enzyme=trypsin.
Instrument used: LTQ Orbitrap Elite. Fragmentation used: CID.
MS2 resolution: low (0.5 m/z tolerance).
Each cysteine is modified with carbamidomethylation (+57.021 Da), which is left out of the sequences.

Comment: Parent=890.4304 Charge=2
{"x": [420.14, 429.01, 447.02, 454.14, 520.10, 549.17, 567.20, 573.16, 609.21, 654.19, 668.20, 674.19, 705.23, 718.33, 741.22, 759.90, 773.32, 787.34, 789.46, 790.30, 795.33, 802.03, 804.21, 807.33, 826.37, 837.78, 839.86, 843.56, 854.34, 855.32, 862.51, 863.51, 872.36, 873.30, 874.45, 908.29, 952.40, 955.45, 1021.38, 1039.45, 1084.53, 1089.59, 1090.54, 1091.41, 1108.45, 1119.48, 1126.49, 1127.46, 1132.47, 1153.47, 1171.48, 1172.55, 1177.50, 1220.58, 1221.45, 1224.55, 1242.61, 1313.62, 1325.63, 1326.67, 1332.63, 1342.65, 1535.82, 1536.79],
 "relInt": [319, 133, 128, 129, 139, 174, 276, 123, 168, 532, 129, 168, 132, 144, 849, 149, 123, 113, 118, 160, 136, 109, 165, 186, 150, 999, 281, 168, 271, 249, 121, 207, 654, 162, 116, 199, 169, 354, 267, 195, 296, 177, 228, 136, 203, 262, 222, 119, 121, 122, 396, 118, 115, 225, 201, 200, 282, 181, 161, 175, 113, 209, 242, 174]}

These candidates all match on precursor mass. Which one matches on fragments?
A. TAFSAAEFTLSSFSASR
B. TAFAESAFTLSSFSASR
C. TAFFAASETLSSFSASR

Pick C, TAFFAASETLSSFSASR. b and y ions matched: 11 for A, 11 for B and 15 for C.

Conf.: high, 99%
What each peak is: 741.22: y7, 654.19: y6, 1171.48: y11, 955.45: y9, 420.14: y4, 1084.53: y10, 1242.61: y12, 839.86: y16²⁺, 567.20: y5, 854.34: y8, 1021.38: b10-H2O, 1126.49: b11, 1342.65: b13-H2O, 1108.45: b11-H2O, 1224.55: y12-H2O, 908.29: b9-H2O, 1039.45: b10, 807.33: b8-H2O, 1313.62: y13, 549.17: y5-H2O, 609.21: b6, 520.10: b5-H2O, 668.20: a7, 1153.47: y11-H2O, 1127.46: b11 isotope, 1172.55: y11 isotope